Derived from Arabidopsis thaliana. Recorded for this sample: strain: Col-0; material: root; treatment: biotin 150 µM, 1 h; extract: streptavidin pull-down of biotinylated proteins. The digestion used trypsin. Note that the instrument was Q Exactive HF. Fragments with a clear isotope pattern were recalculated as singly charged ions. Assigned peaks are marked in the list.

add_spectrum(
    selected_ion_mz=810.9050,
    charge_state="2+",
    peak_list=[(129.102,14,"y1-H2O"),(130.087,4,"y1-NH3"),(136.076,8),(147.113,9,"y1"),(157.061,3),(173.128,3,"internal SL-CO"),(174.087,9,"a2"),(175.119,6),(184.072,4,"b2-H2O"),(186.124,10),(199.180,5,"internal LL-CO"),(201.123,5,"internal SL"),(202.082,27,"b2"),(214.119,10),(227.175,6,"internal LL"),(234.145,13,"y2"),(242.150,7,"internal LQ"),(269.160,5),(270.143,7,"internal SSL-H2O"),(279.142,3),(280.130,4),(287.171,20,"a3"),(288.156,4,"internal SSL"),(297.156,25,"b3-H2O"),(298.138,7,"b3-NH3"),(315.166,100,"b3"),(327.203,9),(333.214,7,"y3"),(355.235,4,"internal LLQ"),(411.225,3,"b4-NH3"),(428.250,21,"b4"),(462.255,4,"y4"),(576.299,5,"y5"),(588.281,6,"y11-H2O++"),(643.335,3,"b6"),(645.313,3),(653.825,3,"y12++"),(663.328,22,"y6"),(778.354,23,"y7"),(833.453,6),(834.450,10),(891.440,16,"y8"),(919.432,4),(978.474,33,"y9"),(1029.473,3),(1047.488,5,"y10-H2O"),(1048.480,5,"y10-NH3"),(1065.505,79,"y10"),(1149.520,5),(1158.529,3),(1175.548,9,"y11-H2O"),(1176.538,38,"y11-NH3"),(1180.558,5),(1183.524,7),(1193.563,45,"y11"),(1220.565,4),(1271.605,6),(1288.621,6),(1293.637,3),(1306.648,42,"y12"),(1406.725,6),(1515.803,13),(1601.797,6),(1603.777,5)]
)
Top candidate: NSLLQSSLDSNEVSK (high, 99%)
Precursor mass error: -3.0 ppm
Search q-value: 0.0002
Precursor neutral mass: 1619.795 Da
Order taken from the database: N1-S2